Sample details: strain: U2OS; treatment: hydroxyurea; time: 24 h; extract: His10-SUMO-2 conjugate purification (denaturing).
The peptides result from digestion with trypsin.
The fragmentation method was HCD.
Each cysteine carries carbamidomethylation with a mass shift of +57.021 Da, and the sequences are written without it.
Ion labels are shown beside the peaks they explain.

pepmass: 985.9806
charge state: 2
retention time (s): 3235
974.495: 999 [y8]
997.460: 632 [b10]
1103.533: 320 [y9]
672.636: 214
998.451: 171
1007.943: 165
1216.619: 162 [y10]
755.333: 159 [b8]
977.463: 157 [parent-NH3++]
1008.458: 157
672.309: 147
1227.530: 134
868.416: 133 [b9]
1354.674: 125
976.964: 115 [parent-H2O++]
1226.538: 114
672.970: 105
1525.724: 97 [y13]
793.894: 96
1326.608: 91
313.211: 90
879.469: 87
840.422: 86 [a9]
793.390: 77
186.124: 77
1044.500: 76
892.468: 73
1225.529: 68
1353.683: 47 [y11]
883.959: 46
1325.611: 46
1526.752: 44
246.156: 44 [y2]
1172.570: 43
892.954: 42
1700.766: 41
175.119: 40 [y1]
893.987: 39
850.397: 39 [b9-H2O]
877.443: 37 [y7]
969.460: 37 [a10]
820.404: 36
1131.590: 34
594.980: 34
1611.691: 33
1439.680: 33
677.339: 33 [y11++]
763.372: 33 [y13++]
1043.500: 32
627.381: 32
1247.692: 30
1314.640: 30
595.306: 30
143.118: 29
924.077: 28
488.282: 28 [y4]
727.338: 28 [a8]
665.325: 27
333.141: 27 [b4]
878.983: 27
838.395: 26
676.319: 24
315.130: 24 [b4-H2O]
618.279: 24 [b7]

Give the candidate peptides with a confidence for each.
SSSALGDHLEPPYEIEAR, 99%